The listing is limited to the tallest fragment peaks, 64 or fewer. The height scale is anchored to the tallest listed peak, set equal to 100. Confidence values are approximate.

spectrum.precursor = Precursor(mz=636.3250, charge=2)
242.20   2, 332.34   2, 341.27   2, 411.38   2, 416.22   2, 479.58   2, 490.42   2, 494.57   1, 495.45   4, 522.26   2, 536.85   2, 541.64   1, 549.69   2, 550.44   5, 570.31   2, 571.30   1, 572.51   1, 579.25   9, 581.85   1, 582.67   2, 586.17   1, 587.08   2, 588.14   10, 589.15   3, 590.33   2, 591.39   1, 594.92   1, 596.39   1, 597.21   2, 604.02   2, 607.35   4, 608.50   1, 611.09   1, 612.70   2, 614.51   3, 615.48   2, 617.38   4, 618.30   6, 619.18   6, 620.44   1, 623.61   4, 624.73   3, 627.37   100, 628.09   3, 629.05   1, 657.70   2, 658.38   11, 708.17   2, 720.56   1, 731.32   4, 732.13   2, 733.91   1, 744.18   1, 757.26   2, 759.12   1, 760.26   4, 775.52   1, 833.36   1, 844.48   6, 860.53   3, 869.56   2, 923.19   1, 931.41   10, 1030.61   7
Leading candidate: QLVSWYYANK (secure, 99%)
Formula: C61H86N14O16
Matched intensity: 51%
Precursor neutral mass: 1270.635 Da
Residues whose order the peaks leave open: Q1-L2, Y7-K10
Assigned peaks: 341.27 = b3+, 495.45 = y4+, 614.51 = b5+, 627.37 = precursor-H2O++, 658.38 = y5+, 844.48 = y6+, 931.41 = y7+, 1030.61 = y8+

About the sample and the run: The study's record names Bathymodiolus thermophilus and Bathymodiolus azoricus. The sample: material: gill tissue. The peptides result from digestion with trypsin. MS2 resolution: low (0.5 m/z tolerance).